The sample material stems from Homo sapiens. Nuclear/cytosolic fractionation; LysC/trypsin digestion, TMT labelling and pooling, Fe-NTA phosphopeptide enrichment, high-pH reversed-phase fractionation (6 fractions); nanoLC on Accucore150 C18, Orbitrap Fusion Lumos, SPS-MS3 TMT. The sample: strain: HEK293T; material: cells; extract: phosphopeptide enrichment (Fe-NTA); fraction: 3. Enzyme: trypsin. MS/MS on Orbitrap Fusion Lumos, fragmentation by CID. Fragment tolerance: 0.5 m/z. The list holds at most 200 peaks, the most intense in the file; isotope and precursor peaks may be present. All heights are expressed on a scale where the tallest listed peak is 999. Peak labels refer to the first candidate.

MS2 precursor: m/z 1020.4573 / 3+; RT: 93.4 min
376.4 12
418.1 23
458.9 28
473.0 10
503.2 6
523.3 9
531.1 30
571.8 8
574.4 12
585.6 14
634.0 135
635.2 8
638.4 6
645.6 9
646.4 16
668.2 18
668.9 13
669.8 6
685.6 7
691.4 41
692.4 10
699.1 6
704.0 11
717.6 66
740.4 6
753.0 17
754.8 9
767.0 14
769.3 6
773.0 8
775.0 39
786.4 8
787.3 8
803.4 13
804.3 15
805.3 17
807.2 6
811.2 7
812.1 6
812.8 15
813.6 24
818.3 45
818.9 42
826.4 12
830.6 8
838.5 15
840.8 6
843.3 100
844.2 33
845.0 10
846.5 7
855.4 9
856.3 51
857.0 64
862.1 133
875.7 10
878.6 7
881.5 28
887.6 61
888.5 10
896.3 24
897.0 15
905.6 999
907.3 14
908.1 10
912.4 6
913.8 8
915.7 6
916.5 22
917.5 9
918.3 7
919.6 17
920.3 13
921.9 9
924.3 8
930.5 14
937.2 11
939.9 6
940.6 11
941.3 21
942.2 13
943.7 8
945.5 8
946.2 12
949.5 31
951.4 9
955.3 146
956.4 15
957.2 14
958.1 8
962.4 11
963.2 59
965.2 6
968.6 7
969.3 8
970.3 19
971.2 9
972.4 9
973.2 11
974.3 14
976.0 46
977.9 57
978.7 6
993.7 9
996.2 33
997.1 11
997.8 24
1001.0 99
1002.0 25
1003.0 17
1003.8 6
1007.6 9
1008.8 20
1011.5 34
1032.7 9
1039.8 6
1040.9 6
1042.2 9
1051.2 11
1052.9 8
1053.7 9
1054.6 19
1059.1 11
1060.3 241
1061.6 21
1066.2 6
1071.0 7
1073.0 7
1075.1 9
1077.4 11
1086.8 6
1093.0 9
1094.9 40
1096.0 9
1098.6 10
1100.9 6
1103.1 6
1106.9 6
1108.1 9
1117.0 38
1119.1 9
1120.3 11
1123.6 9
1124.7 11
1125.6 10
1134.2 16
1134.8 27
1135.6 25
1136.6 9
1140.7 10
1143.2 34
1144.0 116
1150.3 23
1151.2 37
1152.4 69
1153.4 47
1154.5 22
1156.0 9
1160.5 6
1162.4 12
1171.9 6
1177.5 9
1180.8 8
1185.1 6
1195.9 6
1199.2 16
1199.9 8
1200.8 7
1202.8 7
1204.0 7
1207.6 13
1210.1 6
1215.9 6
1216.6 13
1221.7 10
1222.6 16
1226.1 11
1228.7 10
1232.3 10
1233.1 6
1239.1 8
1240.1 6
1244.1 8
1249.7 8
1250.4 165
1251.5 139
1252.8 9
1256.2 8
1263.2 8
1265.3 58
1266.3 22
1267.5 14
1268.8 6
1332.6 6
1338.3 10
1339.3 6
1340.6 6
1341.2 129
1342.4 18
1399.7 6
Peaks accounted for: y14^2 at 905.6; y17^2 at 1060.3; b10 at 1250.4; y15^2 at 955.3; b10 M+1 at 1251.5; y9^2 at 634.0; y13^2 at 862.1; y18^2 at 1144.0; b7-H3PO4 at 843.3; y20^2 at 1265.3; y4 at 691.4; y11^2 at 775.0; b7-H3PO4 M+1 at 844.2; b4 at 531.1; y6^2 at 458.9; b3 at 418.1; y6 at 916.5; b7 at 941.3; b7 M+1 at 942.2; y4 M+1 at 692.4; y6 M+1 at 917.5
Assignment: [Acetyl]-MEDLDQS[Phospho]PLVSSSDS[Phospho]PPRPQPAFK[TMT6plex]
Chance of being right: 0.98
Could also be: nothing close
Precursor mass error: -3.2 ppm
Share of listed intensity explained: 47%
Bonds covered: 11 of 23
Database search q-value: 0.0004
Source protein: Reticulon-4 (RTN4, Q9NQC3)
Taxon: Homo sapiens
Order not fixed by the main ion series: M1-D3, D5-Q6, P8-L9, D14-S15, P16-R18, P19-Q20, P21-K24